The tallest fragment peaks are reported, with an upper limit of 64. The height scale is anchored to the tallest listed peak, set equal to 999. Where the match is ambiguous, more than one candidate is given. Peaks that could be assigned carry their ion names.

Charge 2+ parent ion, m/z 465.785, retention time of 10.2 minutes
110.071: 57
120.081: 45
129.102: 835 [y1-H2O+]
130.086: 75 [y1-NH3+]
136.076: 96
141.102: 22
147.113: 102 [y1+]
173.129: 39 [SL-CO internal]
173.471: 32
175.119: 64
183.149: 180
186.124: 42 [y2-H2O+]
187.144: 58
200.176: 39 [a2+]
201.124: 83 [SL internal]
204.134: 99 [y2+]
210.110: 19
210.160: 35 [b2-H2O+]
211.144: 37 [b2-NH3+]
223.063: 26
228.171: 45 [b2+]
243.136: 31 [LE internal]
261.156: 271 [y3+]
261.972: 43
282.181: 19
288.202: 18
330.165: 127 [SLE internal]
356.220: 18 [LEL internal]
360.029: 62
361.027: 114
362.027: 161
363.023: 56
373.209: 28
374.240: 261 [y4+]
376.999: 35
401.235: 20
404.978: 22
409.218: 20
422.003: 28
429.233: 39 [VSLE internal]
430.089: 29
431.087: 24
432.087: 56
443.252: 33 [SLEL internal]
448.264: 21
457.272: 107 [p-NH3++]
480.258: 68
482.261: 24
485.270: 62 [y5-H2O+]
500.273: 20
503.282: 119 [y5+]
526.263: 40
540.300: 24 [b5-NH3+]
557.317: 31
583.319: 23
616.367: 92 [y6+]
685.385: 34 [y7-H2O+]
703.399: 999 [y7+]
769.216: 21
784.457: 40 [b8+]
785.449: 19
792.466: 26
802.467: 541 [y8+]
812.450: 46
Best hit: KVSLELGGK (confident)
Chemical formula: C41H75N11O13
Intensity explained: 72%
Backbone bonds with an ion: 8 of 8
Measured neutral mass: 929.555 Da

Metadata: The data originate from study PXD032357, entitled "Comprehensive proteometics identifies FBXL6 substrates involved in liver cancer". The sample under study is from Mus musculus. Sample details: material: liver tissue; health: normal tissue. The sample was digested using trypsin. Fragmentation: HCD; instrument: Orbitrap Fusion.